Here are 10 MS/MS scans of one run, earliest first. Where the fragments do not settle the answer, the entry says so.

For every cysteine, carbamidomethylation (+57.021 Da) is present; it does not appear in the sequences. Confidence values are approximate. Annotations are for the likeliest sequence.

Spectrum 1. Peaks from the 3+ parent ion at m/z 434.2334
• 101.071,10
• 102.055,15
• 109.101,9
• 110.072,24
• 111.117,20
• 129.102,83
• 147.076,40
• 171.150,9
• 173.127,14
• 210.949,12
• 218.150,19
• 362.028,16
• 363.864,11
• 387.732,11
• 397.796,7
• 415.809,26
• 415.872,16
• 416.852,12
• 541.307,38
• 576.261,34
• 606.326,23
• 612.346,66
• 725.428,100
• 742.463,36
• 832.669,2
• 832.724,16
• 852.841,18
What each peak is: 147.076 y1; 576.261 y6; 129.102 b2 2+; 725.428 b7; 101.071 imm(Q)
Leading candidate: KKGSPQVSLGDGQ
Chance of being right: 0.90
Elemental formula: C54H93N17O20
Precursor error: +0.1 ppm

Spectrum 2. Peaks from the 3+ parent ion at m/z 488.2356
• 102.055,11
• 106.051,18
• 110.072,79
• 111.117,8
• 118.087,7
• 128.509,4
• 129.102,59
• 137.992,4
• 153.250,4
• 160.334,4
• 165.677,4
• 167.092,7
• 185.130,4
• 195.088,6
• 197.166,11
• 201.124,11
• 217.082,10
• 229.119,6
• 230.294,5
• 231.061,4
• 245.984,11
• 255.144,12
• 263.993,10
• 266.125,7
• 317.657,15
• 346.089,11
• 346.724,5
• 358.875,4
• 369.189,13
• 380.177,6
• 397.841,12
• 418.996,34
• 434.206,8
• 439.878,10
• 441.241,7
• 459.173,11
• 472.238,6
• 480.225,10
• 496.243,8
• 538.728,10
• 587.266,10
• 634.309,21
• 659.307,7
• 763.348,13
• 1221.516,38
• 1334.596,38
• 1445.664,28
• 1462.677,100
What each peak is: 118.087 y1; 255.144 y2; 369.189 y4; 634.309 y6; 317.657 y6 2+; 763.348 y7; 496.243 y9 2+; 1221.516 y11; 1334.596 y12; 472.238 b4; 587.266 b5; 480.225 y5-NH3; 346.089 internal DDD; 459.173 internal LDDD; 102.055 imm(E); 110.072 imm(H)
Leading candidate: KLDDDLEHQGGHV
Chance of being right: 0.99
Elemental formula: C61H95N19O23
Precursor error: +0.1 ppm

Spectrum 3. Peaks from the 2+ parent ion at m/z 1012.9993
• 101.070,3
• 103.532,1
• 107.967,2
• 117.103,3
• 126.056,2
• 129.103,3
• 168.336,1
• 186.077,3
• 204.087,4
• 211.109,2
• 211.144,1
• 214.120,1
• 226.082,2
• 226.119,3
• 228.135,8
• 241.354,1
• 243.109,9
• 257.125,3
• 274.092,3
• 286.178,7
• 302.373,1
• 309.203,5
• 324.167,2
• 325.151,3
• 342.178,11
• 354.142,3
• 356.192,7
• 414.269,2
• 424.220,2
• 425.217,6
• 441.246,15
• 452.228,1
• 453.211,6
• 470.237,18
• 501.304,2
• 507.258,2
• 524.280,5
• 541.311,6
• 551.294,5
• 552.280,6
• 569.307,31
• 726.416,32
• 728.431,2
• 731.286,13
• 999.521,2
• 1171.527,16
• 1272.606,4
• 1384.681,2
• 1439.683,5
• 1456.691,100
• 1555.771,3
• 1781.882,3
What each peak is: 286.178 y3; 414.269 y4; 501.304 y5; 726.416 y7; 999.521 y10; 1272.606 y13; 1456.691 y15; 1555.771 y16; 228.135 b2; 356.192 b3; 470.237 b4; 569.307 b5; 1439.683 y15-NH3; 211.109 b2-NH3; 452.228 b4-H2O; 453.211 b4-NH3; 551.294 b5-H2O; 552.280 b5-NH3; 541.311 a5; 211.144 internal PL; 214.120 internal NV; 226.119 internal PQ; 243.109 internal QN; 257.125 internal QQ; 342.178 internal QNV; 441.246 internal PQSK; 101.070 imm(Q)
Leading candidate: VQQNVPSGTDTGDPQSKPLG
Chance of being right: 0.99
Elemental formula: C84H137N25O33
Precursor error: +1.5 ppm

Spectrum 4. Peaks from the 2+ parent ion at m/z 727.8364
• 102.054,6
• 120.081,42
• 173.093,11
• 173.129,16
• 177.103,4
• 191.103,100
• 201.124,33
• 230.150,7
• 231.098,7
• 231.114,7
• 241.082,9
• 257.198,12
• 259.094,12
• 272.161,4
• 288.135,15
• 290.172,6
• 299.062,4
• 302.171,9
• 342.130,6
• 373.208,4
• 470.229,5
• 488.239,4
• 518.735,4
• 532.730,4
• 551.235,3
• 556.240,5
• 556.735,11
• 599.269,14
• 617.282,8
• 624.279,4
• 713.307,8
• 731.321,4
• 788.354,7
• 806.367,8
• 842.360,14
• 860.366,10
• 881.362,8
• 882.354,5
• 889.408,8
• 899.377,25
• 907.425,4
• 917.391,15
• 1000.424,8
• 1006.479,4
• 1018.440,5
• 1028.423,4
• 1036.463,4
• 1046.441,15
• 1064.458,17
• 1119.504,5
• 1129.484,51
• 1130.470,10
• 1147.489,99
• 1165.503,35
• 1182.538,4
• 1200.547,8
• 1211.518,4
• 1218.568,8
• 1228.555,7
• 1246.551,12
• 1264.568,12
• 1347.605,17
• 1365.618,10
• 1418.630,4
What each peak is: 191.103 y2; 290.172 y3; 259.094 b2; 488.239 b4; 617.282 b5; 731.321 b6; 860.366 b7; 917.391 b8; 1064.458 b9; 532.730 b9 2+; 1165.503 b10; 1264.568 b11; 1365.618 b12; 173.093 y2-H2O; 272.161 y3-H2O; 373.208 y4-H2O; 241.082 b2-H2O; 342.130 b3-H2O; 470.229 b4-H2O; 599.269 b5-H2O; 713.307 b6-H2O; 842.360 b7-H2O; 899.377 b8-H2O; 1046.441 b9-H2O; 1147.489 b10-H2O; 1246.551 b11-H2O; 624.279 b11-NH3 2+; 1347.605 b12-H2O; 102.054 a1; 231.098 a2; 1036.463 a9; 173.129 internal TV-CO; 201.124 internal TV; 230.150 internal TK; 302.171 internal TVT; 120.081 imm(F)
Leading candidate: EETKENEGFTVTA
Chance of being right: 0.99
Elemental formula: C61H95N15O26
Precursor error: +0.7 ppm

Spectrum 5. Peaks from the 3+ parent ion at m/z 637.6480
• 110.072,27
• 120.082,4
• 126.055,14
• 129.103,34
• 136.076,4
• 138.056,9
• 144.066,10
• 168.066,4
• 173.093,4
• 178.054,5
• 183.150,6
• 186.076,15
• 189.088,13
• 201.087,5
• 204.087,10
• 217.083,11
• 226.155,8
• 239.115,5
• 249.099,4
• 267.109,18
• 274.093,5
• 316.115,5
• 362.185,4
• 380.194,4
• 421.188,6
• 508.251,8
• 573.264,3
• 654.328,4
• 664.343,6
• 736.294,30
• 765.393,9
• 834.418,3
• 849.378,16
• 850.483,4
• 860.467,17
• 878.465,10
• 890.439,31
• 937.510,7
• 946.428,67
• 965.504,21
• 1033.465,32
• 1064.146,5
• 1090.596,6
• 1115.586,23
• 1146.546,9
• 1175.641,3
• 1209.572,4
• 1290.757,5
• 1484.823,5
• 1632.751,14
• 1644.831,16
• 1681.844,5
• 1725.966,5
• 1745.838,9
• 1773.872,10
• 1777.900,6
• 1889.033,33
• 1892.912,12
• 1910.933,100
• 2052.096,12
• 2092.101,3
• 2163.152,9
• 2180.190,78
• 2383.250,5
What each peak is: 421.188 y3; 736.294 y6; 849.378 y7; 946.428 y8; 1033.465 y9; 1146.546 y10; 1644.831 y14; 1773.872 y15; 267.109 b2; 380.194 b3; 508.251 b4; 765.393 b6; 878.465 b7; 965.504 b8; 1175.641 b10; 1777.900 b15; 249.099 b2-H2O; 362.185 b3-H2O; 860.467 b7-H2O; 239.115 a2; 850.483 a7; 937.510 a8; 1910.933 precursor; 316.115 internal GEE; 110.072 imm(H)
Leading candidate: HELQEKLSPLGEEMRD
Chance of being right: 0.99
Elemental formula: C80H131N23O29S
Precursor error: +0.9 ppm

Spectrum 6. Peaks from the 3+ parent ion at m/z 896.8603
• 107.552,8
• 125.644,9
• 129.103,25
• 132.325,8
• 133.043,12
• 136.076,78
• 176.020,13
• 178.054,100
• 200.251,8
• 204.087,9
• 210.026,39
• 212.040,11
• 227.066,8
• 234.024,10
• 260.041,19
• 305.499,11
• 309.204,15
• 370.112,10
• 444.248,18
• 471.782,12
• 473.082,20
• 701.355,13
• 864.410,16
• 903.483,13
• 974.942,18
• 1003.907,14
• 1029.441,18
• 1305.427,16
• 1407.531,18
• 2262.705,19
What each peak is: no ion series assigned
Leading candidate: no reliable match

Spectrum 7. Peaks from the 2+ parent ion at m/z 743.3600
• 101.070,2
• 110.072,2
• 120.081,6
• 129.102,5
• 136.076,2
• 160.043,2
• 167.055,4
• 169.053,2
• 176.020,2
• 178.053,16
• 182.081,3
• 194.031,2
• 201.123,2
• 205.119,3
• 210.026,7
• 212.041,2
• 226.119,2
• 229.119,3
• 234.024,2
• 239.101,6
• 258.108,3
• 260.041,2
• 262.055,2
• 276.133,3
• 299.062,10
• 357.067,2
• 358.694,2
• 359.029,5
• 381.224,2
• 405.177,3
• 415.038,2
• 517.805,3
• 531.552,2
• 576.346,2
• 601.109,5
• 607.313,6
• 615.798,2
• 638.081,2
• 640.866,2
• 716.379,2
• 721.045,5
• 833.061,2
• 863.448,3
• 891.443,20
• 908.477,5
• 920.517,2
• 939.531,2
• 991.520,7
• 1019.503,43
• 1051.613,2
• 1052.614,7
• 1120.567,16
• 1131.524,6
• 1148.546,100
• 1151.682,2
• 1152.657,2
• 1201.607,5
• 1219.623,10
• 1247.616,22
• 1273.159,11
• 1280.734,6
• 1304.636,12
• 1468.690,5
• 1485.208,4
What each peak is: 182.081 y1; 239.101 y2; 381.224 b3; 607.313 b5; 891.443 b7; 1019.503 b8; 1148.546 b9; 1247.616 b10; 1304.636 b11; 1131.524 b9-NH3; 615.798 b10-NH3 2+; 863.448 a7; 1219.623 a10; 201.123 internal EV-CO; 229.119 internal EV; 258.108 internal QE; 276.133 internal FQ; 405.177 internal FQE; 101.070 imm(Q); 110.072 imm(H); 120.081 imm(F); 136.076 imm(Y)
Leading candidate: [Gln->pyro-Glu]-QLRPEHFQEVGY
Chance of being right: 0.99
Elemental formula: C68H96N18O20
Precursor error: +0.4 ppm

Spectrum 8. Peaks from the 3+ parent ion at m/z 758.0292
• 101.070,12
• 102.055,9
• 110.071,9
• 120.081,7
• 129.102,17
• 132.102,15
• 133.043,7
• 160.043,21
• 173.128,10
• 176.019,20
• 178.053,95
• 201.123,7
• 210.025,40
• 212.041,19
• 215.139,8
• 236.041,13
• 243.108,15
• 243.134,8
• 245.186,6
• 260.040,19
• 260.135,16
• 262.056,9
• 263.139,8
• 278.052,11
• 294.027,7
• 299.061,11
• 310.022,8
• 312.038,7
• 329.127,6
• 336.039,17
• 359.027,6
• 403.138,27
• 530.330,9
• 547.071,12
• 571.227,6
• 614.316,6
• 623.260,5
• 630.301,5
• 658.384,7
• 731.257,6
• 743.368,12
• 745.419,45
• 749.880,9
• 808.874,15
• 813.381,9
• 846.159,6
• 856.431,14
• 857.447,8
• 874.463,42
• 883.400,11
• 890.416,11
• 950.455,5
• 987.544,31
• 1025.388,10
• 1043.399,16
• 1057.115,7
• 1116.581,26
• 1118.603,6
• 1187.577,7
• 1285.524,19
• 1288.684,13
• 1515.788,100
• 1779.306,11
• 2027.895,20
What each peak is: 132.102 y1; 245.186 y2; 530.330 y4; 658.384 y5; 745.419 y6; 874.463 y7; 987.544 y8; 1116.581 y9; 243.108 b3; 403.138 b4; 571.227 b6; 731.257 b7; 1043.399 b11; 1285.524 b13; 2027.895 b19; 1025.388 b11-H2O; 329.127 internal CPA; 101.070 imm(Q); 102.055 imm(E); 133.043 imm(C(cam))
Leading candidate: GGQCPACGGPTLELESQRELL
Chance of being right: 0.99
Elemental formula: C93H154N28O34S2
Precursor error: +1.5 ppm

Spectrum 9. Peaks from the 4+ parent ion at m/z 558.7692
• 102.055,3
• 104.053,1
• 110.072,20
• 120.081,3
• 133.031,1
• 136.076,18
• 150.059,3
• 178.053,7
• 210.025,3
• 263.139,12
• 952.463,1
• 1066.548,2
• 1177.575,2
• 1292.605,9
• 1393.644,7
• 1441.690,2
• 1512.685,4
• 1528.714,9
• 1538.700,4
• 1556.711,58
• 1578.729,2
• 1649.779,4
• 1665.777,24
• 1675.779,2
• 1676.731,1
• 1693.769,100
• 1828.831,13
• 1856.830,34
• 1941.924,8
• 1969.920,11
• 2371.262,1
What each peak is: 263.139 y2; 952.463 b7; 1177.575 b9; 1292.605 b10; 1393.644 b11; 1556.711 b12; 1693.769 b13; 1856.830 b14; 1969.920 b15; 1538.700 b12-H2O; 1676.731 b13-NH3; 1528.714 a12; 1665.777 a13; 1828.831 a14; 1941.924 a15; 102.055 imm(E); 110.072 imm(H); 120.081 imm(F); 136.076 imm(Y)
Leading candidate: DRFFTREPQDTYHYLPF
Chance of being right: 0.99
Elemental formula: C105H142N26O29
Precursor error: +1.8 ppm

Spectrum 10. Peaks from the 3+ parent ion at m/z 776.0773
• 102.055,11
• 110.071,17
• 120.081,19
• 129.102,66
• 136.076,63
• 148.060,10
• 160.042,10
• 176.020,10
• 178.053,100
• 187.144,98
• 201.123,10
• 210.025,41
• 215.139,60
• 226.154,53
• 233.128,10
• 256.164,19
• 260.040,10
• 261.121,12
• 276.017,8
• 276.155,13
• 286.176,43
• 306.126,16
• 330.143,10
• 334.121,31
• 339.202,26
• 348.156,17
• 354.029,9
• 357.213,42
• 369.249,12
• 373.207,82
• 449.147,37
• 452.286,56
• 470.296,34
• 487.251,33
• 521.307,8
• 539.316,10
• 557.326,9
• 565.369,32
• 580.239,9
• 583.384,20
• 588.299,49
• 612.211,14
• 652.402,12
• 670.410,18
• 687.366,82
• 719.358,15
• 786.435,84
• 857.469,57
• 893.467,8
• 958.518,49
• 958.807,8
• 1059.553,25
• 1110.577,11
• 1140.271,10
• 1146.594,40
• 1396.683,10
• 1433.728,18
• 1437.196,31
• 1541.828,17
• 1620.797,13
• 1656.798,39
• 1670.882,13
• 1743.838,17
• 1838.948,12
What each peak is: 148.060 y1; 276.155 y2; 373.207 y3; 487.251 y4; 588.299 y5; 687.366 y6; 786.435 y7; 857.469 y8; 958.518 y9; 1146.594 y11; 1396.683 y13; 1656.798 y15; 1743.838 y16; 215.139 b2; 286.176 b3; 357.213 b4; 470.296 b5; 583.384 b6; 670.410 b7; 339.202 b4-H2O; 452.286 b5-H2O; 565.369 b6-H2O; 652.402 b7-H2O; 187.144 a2; 201.123 internal LS; 226.154 internal PK; 233.128 internal PY-CO; 256.164 internal IAA; 261.121 internal PY; 330.143 internal SPY-H2O; 348.156 internal SPY; 369.249 internal IAAL; 102.055 imm(E); 136.076 imm(Y)
Leading candidate: TIAALLSPYSYSTTAVVTNPKE
Chance of being right: 0.99
Elemental formula: C105H168N24O35
Precursor error: -0.1 ppm

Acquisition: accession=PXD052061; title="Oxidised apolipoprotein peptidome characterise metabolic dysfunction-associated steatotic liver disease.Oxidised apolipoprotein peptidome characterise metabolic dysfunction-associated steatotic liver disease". The material is from Homo sapiens. Serum extracted with two acetonitrile-based methods (low molecular weight proteomics with trypsin digestion; endogenous peptidomics); untargeted LC-MS/MS on Q Exactive, label free, analysed with PEAKS. Recorded for this sample: material: serum. No enzymatic digestion preceded the measurement of these peptides. Source instrument: Q Exactive.